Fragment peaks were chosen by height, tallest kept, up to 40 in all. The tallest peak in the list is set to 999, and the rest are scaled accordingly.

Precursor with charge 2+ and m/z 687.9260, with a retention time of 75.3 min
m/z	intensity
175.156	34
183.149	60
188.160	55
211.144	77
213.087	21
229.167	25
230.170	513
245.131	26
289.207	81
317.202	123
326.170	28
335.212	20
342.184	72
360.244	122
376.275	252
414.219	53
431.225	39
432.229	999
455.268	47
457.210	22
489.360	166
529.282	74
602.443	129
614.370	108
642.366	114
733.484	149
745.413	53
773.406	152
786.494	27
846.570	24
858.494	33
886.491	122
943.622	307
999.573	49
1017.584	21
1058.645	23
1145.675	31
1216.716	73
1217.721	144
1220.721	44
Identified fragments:
y1 +K[TMT6plex]: 376.275
y2 +L: 489.360
y3 +L: 602.443
y4 +M: 733.484
y5 +I: 846.570
y6 +P: 943.622
y7 +D: 1058.645
b1 +[TMT6plex]-S: 317.202
b2 +D: 432.229
b3 +P: 529.282
b4 +I: 642.366
b5 +M: 773.406
b6 +L: 886.491
b7 +L: 999.573
b2-H2O: 414.219
a1: 289.207
a4: 614.370
a5: 745.413
a6: 858.494
PI-CO internal: 183.149
PI internal: 211.144
DP internal: 213.087
IM internal: 245.131
DPI internal: 326.170
PIM internal: 342.184
PIML internal: 455.268
DPIM internal: 457.210
tag ion: 230.170
Interpretation: [TMT6plex]-SDPIMLLK[TMT6plex]
Confidence: high
Calculated monoisotopic mass: 1373.8358 Da; Mass error: +1.2 ppm; Matched intensity: 86%; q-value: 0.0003; From protein: Pyruvate dehydrogenase E1 component subunit alpha (PDHA1, A0A5F9DSA1); Position in protein: 323-330; Protein's organism: Oryctolagus cuniculus

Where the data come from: The biological source of the sample is Oryctolagus cuniculus. The sample: strain: New Zealand White; material: left ventricular myocardium; tmt channels: daunorubicin-treated and saline control, 3 animals each. The peptides come from proteins digested with trypsin. How were the spectra acquired? On Q Exactive, using HCD.